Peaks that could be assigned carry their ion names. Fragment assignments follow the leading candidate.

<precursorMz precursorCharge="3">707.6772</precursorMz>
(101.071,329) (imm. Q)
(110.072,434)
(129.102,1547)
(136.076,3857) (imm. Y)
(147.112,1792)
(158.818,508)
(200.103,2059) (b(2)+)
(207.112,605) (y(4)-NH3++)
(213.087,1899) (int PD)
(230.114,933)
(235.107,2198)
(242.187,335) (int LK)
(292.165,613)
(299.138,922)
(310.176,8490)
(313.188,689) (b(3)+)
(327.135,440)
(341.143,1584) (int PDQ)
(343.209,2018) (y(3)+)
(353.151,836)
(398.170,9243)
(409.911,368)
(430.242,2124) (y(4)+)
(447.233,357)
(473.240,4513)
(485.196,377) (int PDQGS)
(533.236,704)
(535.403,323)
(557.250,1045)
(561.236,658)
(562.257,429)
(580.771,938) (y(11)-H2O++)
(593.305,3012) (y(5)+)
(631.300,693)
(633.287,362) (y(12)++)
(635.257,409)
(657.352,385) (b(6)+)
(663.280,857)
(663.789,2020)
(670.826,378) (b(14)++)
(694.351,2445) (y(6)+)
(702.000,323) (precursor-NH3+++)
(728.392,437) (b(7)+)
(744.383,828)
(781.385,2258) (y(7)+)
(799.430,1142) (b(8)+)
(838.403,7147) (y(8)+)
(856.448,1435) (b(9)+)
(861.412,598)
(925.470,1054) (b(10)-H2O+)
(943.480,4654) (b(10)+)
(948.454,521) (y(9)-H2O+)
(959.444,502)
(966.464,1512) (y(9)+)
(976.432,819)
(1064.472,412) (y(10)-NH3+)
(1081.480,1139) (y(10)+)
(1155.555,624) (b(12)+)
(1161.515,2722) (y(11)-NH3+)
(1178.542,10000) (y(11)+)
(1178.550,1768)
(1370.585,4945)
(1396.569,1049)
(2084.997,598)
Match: AQLKSEAAGSPDQGSTYSPAR
Match confidence: very strong
Modified residues: none
Calculated monoisotopic mass: 2120.0134 Da
Error: -1.7 ppm
Intensity explained: 53%
Cleavages seen: 15 of 20
Observed mass: 2120.010 Da

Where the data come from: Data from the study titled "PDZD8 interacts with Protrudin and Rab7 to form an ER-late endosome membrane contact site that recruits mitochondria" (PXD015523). Source species: Homo sapiens. Conditions of this sample: strain: HCT116; material: cells; treatment: DSP crosslinking; extract: immunoprecipitation, on-bead tryptic digest. Digestion protease: trypsin. The instrument in this experiment was Q Exactive Plus. These are deconvoluted peaks, so an ion of higher charge, the precursor included, can appear at its 1+ m/z.